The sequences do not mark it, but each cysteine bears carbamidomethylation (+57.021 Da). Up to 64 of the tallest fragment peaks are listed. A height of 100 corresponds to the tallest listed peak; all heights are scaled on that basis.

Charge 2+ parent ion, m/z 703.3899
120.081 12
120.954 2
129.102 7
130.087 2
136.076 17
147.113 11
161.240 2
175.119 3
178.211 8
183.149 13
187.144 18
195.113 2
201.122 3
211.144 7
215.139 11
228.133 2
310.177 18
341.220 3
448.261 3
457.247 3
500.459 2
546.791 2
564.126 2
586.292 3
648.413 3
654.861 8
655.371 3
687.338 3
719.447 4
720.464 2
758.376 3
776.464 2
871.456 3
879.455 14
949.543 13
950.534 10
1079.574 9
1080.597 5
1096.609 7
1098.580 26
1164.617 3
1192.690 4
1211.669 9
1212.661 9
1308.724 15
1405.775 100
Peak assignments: 147.11 is y1, 310.18 is y2, 457.25 is y3, 586.29 is y4, 687.34 is y5, 758.38 is y6, 871.46 is y7, 1098.58 is y10, 1211.67 is y11, 1308.72 is y12, 654.86 is y12++, 195.11 is b2, 648.41 is b7, 719.45 is b8, 949.54 is b10, 1096.61 is b11, 129.10 is y1-H2O, 130.09 is y1-NH3, 1405.78 is precursor, 228.13 is int LGG, 341.22 is int LGGL, 120.08 is immonium F, 136.08 is immonium Y
Assignment: PPLGGLLATEFYK
Est. probability: 0.99
Modified residues: none
Formula: C68H104N14O18
Calculated monoisotopic mass: 1404.7653 Da
Error: -0.0 ppm
Bonds covered: 10 of 12
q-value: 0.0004
Species: Trichoplusia ni
Residues whose order the peaks leave open: G4-L6

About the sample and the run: Organisms in this study: Spodoptera frugiperda and Trichoplusia ni. Sample conditions: strain: High Five; material: cells; extract: tryptic peptides, high pH reversed-phase prefractionated; method: MaxQuant Andromeda peak list, HCD FTMS. enzyme=trypsin. These are deconvoluted peaks, so an ion of higher charge, the precursor included, can appear at its 1+ m/z.